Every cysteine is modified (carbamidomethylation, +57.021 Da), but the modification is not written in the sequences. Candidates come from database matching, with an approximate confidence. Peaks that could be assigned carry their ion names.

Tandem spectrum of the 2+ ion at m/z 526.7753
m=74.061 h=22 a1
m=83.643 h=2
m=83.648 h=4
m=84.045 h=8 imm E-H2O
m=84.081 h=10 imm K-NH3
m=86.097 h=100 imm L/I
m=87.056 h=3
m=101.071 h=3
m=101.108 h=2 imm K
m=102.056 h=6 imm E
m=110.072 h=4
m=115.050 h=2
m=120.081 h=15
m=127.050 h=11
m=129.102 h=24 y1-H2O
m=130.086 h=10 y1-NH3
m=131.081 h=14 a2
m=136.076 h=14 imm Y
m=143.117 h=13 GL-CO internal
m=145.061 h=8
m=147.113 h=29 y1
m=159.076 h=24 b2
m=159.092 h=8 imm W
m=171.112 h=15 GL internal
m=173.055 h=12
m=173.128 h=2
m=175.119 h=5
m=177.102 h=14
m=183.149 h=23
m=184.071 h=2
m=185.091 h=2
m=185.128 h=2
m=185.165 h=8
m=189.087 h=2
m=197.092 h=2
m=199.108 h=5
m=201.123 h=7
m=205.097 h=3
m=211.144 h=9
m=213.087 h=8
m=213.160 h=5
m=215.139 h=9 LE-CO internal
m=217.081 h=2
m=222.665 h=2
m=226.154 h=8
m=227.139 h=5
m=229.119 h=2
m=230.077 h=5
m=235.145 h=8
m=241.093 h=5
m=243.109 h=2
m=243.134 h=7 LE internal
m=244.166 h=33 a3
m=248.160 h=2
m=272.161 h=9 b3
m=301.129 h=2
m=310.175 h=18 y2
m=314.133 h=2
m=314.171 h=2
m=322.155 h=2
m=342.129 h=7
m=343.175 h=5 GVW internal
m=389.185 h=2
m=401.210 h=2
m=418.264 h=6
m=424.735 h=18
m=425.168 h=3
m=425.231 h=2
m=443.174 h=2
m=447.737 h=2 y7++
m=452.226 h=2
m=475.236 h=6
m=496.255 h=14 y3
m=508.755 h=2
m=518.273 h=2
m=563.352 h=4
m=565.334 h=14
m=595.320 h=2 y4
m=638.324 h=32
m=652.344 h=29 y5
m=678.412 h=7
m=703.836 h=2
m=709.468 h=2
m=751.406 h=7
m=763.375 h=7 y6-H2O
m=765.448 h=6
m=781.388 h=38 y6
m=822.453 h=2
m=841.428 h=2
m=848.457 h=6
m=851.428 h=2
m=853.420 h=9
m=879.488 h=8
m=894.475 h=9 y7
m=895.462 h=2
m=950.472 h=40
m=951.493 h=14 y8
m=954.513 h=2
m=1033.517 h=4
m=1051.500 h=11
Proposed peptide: TGLEGVWYK
Confidence: near certain
Matched intensity: 54%
Bond coverage: 8 of 8
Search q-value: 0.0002
Measured neutral mass: 1051.536 Da

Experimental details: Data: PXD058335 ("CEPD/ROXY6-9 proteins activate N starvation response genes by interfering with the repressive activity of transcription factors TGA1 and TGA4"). Origin (species): Arabidopsis thaliana. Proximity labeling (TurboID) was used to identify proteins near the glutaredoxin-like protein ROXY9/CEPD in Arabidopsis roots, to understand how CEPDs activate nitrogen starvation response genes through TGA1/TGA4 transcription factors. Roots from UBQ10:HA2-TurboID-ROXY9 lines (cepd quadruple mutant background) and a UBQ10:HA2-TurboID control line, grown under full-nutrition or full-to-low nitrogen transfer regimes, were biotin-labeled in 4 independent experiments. Sample conditions: strain: Col-0; material: root; treatment: biotin 150 µM, 1 h; extract: streptavidin pull-down of biotinylated proteins. Digested with trypsin. Acquired on Q Exactive HF. Multiply charged fragments may be listed at their singly charged m/z, since the data were charge-deconvoluted.